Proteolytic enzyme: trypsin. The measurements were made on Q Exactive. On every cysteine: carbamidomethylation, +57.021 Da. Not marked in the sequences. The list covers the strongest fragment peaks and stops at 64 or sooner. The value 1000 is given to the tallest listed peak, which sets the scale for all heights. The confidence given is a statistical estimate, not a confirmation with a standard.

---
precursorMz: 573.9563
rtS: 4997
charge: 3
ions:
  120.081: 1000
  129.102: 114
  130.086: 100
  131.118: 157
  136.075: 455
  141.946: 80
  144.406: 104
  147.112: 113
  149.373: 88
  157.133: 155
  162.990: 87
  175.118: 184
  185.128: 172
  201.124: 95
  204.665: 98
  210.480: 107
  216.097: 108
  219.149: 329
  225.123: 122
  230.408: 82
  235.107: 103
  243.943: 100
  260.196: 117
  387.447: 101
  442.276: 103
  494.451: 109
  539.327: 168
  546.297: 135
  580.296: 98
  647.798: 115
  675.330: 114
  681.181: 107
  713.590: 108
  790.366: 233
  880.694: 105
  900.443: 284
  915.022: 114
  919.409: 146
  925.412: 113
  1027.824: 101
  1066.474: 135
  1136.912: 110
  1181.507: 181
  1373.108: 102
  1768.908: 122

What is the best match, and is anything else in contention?
LQALLDFEEDGGEKR (0.99)

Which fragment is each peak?
175.118 (y(1)) | 546.297 (y(5)) | 790.366 (y(7)) | 919.409 (y(8)) | 1066.474 (y(9)) | 1181.507 (y(10)) | 647.798 (y(11)^2) | 225.123 (b(2)-17) | 120.081 (imm(F))

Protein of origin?
Major vault protein (MVP, A0A671WGR6), residues 136 to 150.

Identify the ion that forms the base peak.
Assignment for m/z 120.081: imm(F), i.e. the immonium ion of phenylalanine.

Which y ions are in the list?
y1, y5, y7, y8, y9, y10 and y11.